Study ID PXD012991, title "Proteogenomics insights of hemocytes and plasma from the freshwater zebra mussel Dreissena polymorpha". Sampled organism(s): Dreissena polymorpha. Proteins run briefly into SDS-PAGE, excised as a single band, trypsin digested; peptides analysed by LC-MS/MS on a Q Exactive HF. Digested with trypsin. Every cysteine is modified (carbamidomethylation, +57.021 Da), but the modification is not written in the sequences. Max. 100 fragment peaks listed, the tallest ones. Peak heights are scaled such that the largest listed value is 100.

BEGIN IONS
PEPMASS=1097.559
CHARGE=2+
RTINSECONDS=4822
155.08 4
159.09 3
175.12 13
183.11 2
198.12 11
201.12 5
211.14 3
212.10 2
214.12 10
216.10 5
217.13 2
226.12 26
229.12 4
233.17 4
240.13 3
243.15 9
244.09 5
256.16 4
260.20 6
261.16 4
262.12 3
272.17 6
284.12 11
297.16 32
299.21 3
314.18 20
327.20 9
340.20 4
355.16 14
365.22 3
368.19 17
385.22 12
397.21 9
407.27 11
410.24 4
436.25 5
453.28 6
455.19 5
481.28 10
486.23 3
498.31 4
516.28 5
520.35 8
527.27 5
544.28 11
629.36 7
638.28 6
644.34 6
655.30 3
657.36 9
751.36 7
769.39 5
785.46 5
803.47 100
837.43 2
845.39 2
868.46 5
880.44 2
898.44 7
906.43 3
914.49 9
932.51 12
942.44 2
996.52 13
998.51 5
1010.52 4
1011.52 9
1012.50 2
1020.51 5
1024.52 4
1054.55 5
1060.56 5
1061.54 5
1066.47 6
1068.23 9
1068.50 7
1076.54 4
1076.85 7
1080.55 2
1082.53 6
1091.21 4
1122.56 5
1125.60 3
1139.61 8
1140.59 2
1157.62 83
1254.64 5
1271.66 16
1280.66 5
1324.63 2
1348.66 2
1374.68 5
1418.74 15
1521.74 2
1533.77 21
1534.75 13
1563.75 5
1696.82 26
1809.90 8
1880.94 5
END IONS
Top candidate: K(carb)AAALYDFNPQEPGELFLK
Confidence in the match: 0.90
Chemical formula: C102H152N24O30
Source protein: Growth factor receptor-bound protein 2 (DPMN_030915, A0A9D4RHJ1)
Protein positions: 173-191
Order taken from the database: K1-A2, P13-E15
Labelled peaks:
* 260.20 = y2
* 407.27 = y3
* 520.35 = y4
* 803.47 = y7
* 932.51 = y8
* 1060.56 = y9
* 1157.62 = y10
* 1271.66 = y11
* 1418.74 = y12
* 1533.77 = y13
* 1696.82 = y14
* 1809.90 = y15
* 1880.94 = y16
* 243.15 = b2
* 314.18 = b3
* 385.22 = b4
* 498.31 = b5
* 1024.52 = b18++
* 785.46 = y7-H2O
* 914.49 = y8-H2O
* 1139.61 = y10-H2O
* 1140.59 = y10-NH3
* 1254.64 = y11-NH3
* 226.12 = b2-NH3
* 297.16 = b3-NH3
* 368.19 = b4-NH3
* 481.28 = b5-NH3
* 644.34 = b6-NH3
* 906.43 = b8-NH3
* 155.08 = int. PG
* 212.10 = int. NP
* 214.12 = int. AAA
* 233.17 = int. LF-CO
* 256.16 = int. AAL
* 261.16 = int. LF
* 262.12 = int. FN
* 284.12 = int. EPG
* 327.20 = int. AAAL
* 355.16 = int. PQE
* 397.21 = int. PGEL
* 544.28 = int. PGELF
* 638.28 = int. PQEPGE
* 657.36 = int. PGELFL